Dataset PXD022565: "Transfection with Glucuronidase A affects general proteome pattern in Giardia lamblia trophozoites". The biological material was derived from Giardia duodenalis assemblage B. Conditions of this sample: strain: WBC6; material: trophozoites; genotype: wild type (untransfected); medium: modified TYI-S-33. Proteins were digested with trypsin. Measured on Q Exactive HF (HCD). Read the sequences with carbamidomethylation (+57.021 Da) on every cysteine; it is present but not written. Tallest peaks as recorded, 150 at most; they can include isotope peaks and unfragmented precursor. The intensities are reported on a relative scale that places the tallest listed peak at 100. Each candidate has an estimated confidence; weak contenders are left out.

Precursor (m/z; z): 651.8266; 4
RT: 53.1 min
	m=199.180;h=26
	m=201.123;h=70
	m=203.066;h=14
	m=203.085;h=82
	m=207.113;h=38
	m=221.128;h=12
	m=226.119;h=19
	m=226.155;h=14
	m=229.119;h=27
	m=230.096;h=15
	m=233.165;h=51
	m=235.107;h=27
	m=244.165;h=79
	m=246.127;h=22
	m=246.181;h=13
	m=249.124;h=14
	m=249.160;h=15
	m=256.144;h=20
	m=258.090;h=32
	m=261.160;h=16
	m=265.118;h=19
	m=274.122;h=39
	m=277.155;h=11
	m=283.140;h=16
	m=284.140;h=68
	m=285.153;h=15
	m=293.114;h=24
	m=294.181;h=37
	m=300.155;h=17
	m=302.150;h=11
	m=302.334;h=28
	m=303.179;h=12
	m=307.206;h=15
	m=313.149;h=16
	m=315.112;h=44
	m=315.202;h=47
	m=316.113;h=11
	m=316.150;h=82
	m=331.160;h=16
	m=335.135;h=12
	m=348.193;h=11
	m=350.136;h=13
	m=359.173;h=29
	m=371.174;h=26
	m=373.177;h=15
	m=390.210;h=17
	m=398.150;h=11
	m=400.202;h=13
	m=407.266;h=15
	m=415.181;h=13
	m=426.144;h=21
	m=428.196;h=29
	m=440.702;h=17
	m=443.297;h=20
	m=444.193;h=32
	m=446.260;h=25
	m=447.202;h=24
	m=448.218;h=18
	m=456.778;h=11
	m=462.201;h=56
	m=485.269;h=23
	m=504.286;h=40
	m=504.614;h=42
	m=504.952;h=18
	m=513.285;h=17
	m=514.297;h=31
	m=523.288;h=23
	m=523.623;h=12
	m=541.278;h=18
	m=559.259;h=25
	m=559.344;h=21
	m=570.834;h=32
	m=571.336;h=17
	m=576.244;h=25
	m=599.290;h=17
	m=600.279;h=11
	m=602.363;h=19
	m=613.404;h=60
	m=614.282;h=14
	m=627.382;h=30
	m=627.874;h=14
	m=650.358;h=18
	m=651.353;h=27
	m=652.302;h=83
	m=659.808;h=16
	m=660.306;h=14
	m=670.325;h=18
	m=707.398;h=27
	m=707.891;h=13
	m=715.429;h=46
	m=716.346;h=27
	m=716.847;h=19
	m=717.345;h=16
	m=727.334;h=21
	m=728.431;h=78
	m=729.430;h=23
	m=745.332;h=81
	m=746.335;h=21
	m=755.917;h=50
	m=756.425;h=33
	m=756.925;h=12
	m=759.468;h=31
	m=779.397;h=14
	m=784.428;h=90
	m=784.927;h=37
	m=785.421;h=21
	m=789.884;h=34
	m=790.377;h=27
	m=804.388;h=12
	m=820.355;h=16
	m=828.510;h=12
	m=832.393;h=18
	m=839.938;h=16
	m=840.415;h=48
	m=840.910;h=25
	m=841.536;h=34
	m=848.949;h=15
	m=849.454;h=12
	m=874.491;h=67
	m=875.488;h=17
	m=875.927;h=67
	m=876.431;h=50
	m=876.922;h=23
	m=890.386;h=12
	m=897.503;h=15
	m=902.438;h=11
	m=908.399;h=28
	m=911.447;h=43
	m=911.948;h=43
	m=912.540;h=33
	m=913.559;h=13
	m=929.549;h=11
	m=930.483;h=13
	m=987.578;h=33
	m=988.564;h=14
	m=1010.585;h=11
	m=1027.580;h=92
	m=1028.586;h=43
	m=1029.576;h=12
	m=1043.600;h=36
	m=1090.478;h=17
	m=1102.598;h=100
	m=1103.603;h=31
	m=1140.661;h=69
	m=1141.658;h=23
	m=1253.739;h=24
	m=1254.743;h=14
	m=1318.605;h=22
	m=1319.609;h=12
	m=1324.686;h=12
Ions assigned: 244.165 = y2 +PK, 315.202 = y3 +A, 443.297 = y4 +K, 613.404 = y6 +GL, 307.206 = y6^2+, 728.431 = y7 +D, 912.540 = y9 +AI, 456.778 = y9^2+, 1027.580 = y10 +D, 514.297 = y10^2+, 1140.661 = y11 +I, 570.834 = y11^2+, 1253.739 = y12 +L, 627.382 = y12^2+, 707.398 = y13^2+ +C, 755.917 = y14^2+ +P, 504.286 = y14^3+, 784.428 = y15^2+ +G, 523.288 = y15^3+, 848.949 = y16^2+ +E, 930.483 = y17^2+ +Y, 203.066 = b2 +SD, 331.160 = b3 +K, 462.201 = b4 +M, 559.259 = b5 +P, 745.332 = b6 +W, 908.399 = b7 +Y, 226.155 = y2-H2O, 839.938 = y16-H2O^2+, 313.149 = b3-H2O, 444.193 = b4-H2O, 890.386 = b7-H2O, 300.155 = int IDA, 315.112 = int GPC, 350.136 = int YEG, 371.174 = int PCL, 415.181 = int MPW, 428.196 = int GPCL, 447.202 = int PWY, 576.244 = int PWYE, 599.290 = int PCLID, 670.325 = int PCLIDA, 316.113 = int GPC iso1, 523.623 = y15^3+ iso1, 571.336 = y11^2+ iso1, 729.430 = y7 iso1, 746.335 = b6 iso1, 756.425 = y14^2+ iso1, 756.925 = y14^2+ iso2, 784.927 = y15^2+ iso1, 785.421 = y15^2+ iso2, 849.454 = y16^2+ iso1, 1028.586 = y10 iso1, 1141.658 = y11 iso1, 1254.743 = y12 iso1
Top hit: SDKMPWYEGPCLIDAIDGLKAPK
ID confidence: 99%
Other possibilities: none
Mods: only the fixed ones
Calculated mass: 2603.2764 Da
Error: +0.3 ppm
Intensity explained: 40%
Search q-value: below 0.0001
Organism: Giardia duodenalis
Measured neutral mass: 2603.277 Da
Residues whose order the peaks leave open: S1-D2, A15-I16, G18-L19, P22-K23